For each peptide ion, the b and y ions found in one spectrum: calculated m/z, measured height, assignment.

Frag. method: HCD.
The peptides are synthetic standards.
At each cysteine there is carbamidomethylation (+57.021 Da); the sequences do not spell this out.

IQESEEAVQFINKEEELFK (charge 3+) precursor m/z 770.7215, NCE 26
147.113  2 "y1"
242.150  38 "b2"
294.181  3 "y2"
371.193  9 "b3"
407.265  1 "y3"
458.225  1 "b4"
518.769  1 "y8^2"
536.308  1 "y4"
575.311  1 "y9^2"
587.267  1 "b5"
648.845  2 "y10^2"
665.350  1 "y5"
712.875  5 "y11^2"
716.310  1 "b6"
762.409  6 "y12^2"
787.347  1 "b7"
794.393  1 "y6"
797.927  8 "y13^2"
862.449  10 "y14^2"
886.415  1 "b8"
922.488  1 "y7"
926.970  7 "y15^2"
952.450  1 "b16^2"
970.486  32 "y16^2"
1008.992  1 "b17^2"
1014.474  1 "b9"
1035.007  100 "y17^2"
1036.531  4 "y8"
1082.526  1 "b18^2"
1099.037  11 "y18^2"
1149.615  1 "y9"
1161.542  1 "b10"
1296.683  2 "y10"
1424.742  2 "y11"

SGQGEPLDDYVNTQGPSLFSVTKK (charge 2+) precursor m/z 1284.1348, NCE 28
275.208  4 "y2"
330.141  3 "b4"
376.255  11 "y3"
459.183  11 "b5"
475.324  3 "y4"
562.356  10 "y5"
669.320  7 "b7"
709.424  8 "y6"
784.347  9 "b8"
892.465  3 "y16^2"
899.374  7 "b9"
1006.593  10 "y9"
1055.047  100 "y19^2"
1062.438  5 "b10"
1063.615  24 "y10"
1119.568  6 "y20^2"
1148.079  20 "y21^2"
1161.506  10 "b11"
1191.673  8 "y11"
1212.108  4 "y22^2"
1240.619  4 "y23^2"
1292.721  11 "y12"
1376.596  3 "b13"
1406.764  23 "y13"
1504.655  5 "b14"
1505.832  7 "y14"
1668.896  12 "y15"
1783.922  9 "y16"

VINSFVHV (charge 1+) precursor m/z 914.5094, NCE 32
213.160  9 "b2"
255.145  100 "y2"
327.203  11 "b3"
354.214  24 "y3"
414.235  15 "b4"
501.282  7 "y4"
561.303  15 "b5"
588.314  6 "y5"
660.372  10 "b6"
702.357  9 "y6"
797.430  19 "b7"
815.441  10 "y7"

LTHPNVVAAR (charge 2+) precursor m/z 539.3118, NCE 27
175.119  2 "y1"
215.139  2 "b2"
246.156  1 "y2"
317.193  1 "y3"
352.198  37 "b3"
363.716  7 "y7^2"
416.262  2 "y4"
432.246  79 "y8^2"
482.770  13 "y9^2"
515.330  1 "y5"
563.294  1 "b5"
629.373  4 "y6"
662.362  1 "b6"
726.426  100 "y7"
761.430  1 "b7"
832.468  1 "b8"
863.485  6 "y8"
903.505  1 "b9"
964.532  1 "y9"

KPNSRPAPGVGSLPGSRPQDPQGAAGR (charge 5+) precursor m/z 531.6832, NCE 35
175.119  29 "y1"
214.119  3 "b4^2"
226.155  19 "b2"
232.140  1 "y2"
303.178  1 "y3"
340.198  4 "b3"
376.214  1 "b7^2"
384.867  11 "y11^3"
413.878  1 "y12^3"
424.741  9 "b8^2"
427.230  29 "b4"
431.236  2 "y5"
453.251  10 "b9^2"
465.236  10 "y14^3"
502.785  2 "b10^2"
531.296  16 "b11^2"
531.941  2 "y16^3"
559.295  1 "y6"
574.812  20 "b12^2"
576.797  24 "y11^2"
583.971  19 "y18^3"
602.978  100 "y19^3"
620.313  3 "y12^2"
631.354  12 "b13^2"
648.824  8 "y13^2"
656.347  8 "y7"
697.350  17 "y14^2"
708.391  2 "b15^2"
825.919  2 "y17^2"
848.474  7 "b8"
875.453  1 "y18^2"
903.964  5 "y19^2"
905.495  4 "b9"
996.486  12 "y10"
1152.587  3 "y11"

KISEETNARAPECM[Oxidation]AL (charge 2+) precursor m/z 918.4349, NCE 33
132.102  12 "y1"
203.139  21 "y2"
242.186  100 "b2"
329.218  34 "b3"
350.174  32 "y3"
458.261  39 "b4"
510.205  45 "y4"
550.788  11 "b10^2"
587.304  38 "b5"
599.315  9 "b11^2"
663.836  29 "b12^2"
688.351  21 "b6"
736.300  92 "y6"
743.851  100 "b13^2"
802.394  16 "b7"
807.338  56 "y7"
817.369  85 "b14^2"
852.888  88 "b15^2"
854.387  12 "y15^2"
873.431  30 "b8"
963.439  52 "y8"
1029.532  58 "b9"
1034.476  34 "y9"
1100.569  71 "b10"
1148.519  40 "y10"
1249.566  54 "y11"
1326.665  38 "b12"
1378.609  38 "y12"
1594.684  41 "y14"

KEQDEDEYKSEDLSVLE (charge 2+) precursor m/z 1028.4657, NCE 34
148.060  26 "y1"
258.145  22 "b2"
261.145  91 "y2"
360.213  4 "y3"
386.203  26 "b3"
501.230  52 "b4"
583.254  6 "b9^2"
626.770  19 "b10^2"
630.273  29 "b5"
691.291  40 "b11^2"
745.300  65 "b6"
748.805  62 "b12^2"
805.347  22 "b13^2"
848.863  18 "b14^2"
874.342  60 "b7"
898.397  15 "b15^2"
1037.406  100 "b8"
1165.501  29 "b9"
1252.533  8 "b10"
1381.575  7 "b11"

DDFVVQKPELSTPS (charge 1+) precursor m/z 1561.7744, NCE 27
378.130  54 "b3"
477.198  100 "b4"
576.266  60 "b5"
704.325  31 "b6"
730.362  31 "y7"
832.420  13 "b7"
858.457  52 "y8"
929.473  8 "b8"
986.515  20 "y9"
1058.515  12 "b9"
1085.584  11 "y10"
1171.599  29 "b10"
1258.631  14 "b11"
1331.721  17 "y12"
1359.679  39 "b12"

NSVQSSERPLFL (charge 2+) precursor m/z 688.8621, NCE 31
132.102  4 "y1"
202.082  33 "b2"
279.170  14 "y2"
301.151  37 "b3"
429.209  5 "b4"
444.712  2 "b8^2"
489.307  6 "y4"
538.790  3 "y9^2"
645.408  12 "y5"
774.451  12 "y6"
861.483  28 "y7"
888.417  14 "b8"
948.515  98 "y8"
1076.573  100 "y9"
1098.554  11 "b10"
1175.642  16 "y10"
1245.622  3 "b11"